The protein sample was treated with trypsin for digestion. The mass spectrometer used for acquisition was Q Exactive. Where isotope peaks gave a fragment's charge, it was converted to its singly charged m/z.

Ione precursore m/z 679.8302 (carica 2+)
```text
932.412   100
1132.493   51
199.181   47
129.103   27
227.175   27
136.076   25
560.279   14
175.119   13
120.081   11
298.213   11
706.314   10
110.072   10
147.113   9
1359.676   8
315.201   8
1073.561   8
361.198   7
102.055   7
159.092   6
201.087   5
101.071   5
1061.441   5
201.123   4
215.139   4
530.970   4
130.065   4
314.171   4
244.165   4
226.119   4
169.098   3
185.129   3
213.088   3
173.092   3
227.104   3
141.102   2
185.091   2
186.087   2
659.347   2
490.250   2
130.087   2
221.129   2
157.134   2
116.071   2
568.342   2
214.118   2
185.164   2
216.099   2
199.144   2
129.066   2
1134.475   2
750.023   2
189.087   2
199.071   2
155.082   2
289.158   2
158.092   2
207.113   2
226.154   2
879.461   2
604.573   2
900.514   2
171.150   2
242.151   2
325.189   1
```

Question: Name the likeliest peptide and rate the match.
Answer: LIAEPESEEWR, near certain

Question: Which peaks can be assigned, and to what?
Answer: imm(E) = 102.06; int IA-CO = 157.13; y1-NH3 = 158.09; imm(W) = 159.09; int AE-CO = 173.09; y1 = 175.12; int IA = 185.13; a2 = 199.18; int AE = 201.09; int EP = 227.10; b2 = 227.18; b3 = 298.21; int IAE = 314.17; y2 = 361.20; y5 = 706.31; y7 = 932.41; y9 = 1132.49

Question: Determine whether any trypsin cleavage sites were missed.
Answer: Missed sites: 0.

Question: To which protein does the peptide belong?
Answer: Alanine--tRNA ligase (Tb06.3D8.610, Q583T3), residues 712 to 722.

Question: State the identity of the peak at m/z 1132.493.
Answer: That peak, m/z 1132.493, is y9: the last 9 residues (AEPESEEWR), charge 1+.